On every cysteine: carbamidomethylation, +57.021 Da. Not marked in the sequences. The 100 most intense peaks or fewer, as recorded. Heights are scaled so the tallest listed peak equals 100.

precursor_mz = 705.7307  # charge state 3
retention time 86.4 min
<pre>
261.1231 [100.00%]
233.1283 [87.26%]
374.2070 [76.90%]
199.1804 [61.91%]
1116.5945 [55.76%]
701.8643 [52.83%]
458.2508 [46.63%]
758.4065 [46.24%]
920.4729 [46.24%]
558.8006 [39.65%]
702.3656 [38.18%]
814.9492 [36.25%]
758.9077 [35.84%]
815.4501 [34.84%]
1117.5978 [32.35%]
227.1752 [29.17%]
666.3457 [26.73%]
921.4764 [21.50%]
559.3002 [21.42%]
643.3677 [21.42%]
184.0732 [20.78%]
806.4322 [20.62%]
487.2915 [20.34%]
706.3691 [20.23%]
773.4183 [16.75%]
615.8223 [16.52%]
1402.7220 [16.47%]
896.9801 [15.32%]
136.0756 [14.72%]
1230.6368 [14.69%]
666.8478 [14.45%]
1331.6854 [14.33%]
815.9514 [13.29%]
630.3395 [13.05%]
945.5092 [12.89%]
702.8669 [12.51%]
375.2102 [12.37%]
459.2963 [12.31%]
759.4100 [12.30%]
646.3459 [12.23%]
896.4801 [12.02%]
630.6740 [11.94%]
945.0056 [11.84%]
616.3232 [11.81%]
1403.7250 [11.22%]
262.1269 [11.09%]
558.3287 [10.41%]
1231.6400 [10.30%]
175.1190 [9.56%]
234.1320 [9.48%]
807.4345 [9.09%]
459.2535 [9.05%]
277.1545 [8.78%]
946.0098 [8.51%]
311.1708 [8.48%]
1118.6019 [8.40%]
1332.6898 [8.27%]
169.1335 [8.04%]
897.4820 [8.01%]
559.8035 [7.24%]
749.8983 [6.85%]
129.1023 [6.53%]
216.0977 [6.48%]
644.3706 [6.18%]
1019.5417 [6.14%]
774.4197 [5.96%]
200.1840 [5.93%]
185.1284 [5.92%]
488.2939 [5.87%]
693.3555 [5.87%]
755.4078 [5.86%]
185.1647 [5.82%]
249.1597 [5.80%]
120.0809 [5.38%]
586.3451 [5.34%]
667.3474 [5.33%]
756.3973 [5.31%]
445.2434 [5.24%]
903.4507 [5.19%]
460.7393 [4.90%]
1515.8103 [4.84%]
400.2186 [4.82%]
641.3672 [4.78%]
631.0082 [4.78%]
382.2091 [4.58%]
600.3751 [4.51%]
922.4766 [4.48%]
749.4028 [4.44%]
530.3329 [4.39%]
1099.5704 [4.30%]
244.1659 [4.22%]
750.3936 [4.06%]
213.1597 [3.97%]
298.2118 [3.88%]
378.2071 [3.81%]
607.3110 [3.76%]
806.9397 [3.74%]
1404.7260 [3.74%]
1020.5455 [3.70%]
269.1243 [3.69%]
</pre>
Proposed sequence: LLPYLIATNPVNYGKPWR
Conf.: 99%
Modifications: none | Mass error: +1.2 ppm | Bond coverage: 15 of 17 | From protein: 18S rRNA aminocarboxypropyltransferase (TSR3, A0A0F7SPN3) | Measured neutral mass: 2114.170 Da | Residues the ladder does not order: P16-W17
Annotation: 175.1190 = y1 +R, 458.2508 = y3 +PW, 586.3451 = y4 +K, 643.3677 = y5 +G, 806.4322 = y6 +Y, 920.4729 = y7 +N, 460.7393 = y7++, 1019.5417 = y8 +V, 1116.5945 = y9 +P, 558.8006 = y9++, 1230.6368 = y10 +N, 615.8223 = y10++, 1331.6854 = y11 +T, 666.3457 = y11++, 1402.7220 = y12 +A, 701.8643 = y12++, 1515.8103 = y13 +I, 758.4065 = y13++, 814.9492 = y14++ +L, 896.4801 = y15++ +Y, 945.0056 = y16++ +P, 630.3395 = y16+++, 227.1752 = b2 +LL, 487.2915 = b4 +PY, 600.3751 = b5 +L, 903.4507 = y7-NH3, 1099.5704 = y9-NH3, 607.3110 = y10-NH3++, 693.3555 = y12-NH3++, 749.4028 = y13-H2O++, 749.8983 = y13-NH3++, 199.1804 = a2, 459.2963 = a4, 185.1284 = internal IA, 216.0977 = internal TN, 233.1283 = internal PY-CO, 249.1597 = internal YL-CO, 261.1231 = internal PY, 277.1545 = internal YL, 298.2118 = internal LIA, 311.1708 = internal NPV, 374.2070 = internal LPY, 400.2186 = internal IATN, 558.3287 = internal PYLIA, 136.0756 = immonium Y, 200.1840 = a2 13C, 234.1320 = internal PY-CO 13C, 262.1269 = internal PY 13C, 375.2102 = internal LPY 13C, 459.2535 = y3 13C, 488.2939 = b4 13C, 559.3002 = y9++ 13C, 559.8035 = y9++ 13C2, 616.3232 = y10++ 13C, 630.6740 = y16+++ 13C, 631.0082 = y16+++ 13C2, 644.3706 = y5 13C, 666.8478 = y11++ 13C, 667.3474 = y11++ 13C2, 702.3656 = y12++ 13C, 702.8669 = y12++ 13C2, 750.3936 = y13-NH3++ 13C, 758.9077 = y13++ 13C, 759.4100 = y13++ 13C2, 807.4345 = y6 13C, 815.4501 = y14++ 13C, 815.9514 = y14++ 13C2, 896.9801 = y15++ 13C, 897.4820 = y15++ 13C2, 921.4764 = y7 13C, 922.4766 = y7 13C2, 945.5092 = y16++ 13C, 946.0098 = y16++ 13C2, 1020.5455 = y8 13C, 1117.5978 = y9 13C, 1118.6019 = y9 13C2, 1231.6400 = y10 13C, 1332.6898 = y11 13C, 1403.7250 = y12 13C, 1404.7260 = y12 13C2

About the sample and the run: The sample comes from Phaffia rhodozyma. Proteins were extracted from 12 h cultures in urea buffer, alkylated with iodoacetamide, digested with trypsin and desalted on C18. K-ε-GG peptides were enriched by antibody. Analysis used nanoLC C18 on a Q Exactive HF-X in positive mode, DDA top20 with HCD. Digestion enzyme: trypsin. Mass spectrometer: Q Exactive HF-X. Fragmentation method: HCD.